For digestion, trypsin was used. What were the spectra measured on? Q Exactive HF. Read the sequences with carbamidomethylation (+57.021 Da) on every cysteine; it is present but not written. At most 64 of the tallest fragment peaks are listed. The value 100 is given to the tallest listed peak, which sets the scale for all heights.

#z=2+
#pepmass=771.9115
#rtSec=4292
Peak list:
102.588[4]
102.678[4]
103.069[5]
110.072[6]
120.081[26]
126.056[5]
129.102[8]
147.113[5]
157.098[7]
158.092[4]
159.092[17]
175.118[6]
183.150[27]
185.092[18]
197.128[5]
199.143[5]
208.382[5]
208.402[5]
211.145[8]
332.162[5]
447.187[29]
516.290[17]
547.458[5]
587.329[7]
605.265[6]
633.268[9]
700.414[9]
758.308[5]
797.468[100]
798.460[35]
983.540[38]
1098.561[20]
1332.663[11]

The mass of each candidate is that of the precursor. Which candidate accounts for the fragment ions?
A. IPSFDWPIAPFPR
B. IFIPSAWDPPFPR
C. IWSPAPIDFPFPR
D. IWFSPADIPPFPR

A; IPSFDWPIAPFPR.

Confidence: secure, 99%
Assigned peaks: 797.468 -> y7 | 983.540 -> y8 | 447.187 -> int(PSFD) | 183.150 -> a2 | 120.081 -> imm. F | 1098.561 -> y9 | 185.092 -> int(PS) | 516.290 -> y4 | 159.092 -> imm. W | 1332.663 -> y11 | 633.268 -> int(PSFDW) | 700.414 -> y6 | 211.145 -> b2 | 587.329 -> y5 | 157.098 -> int(PS-CO) | 175.118 -> y1 | 332.162 -> int(PSF) | 158.092 -> y1-NH3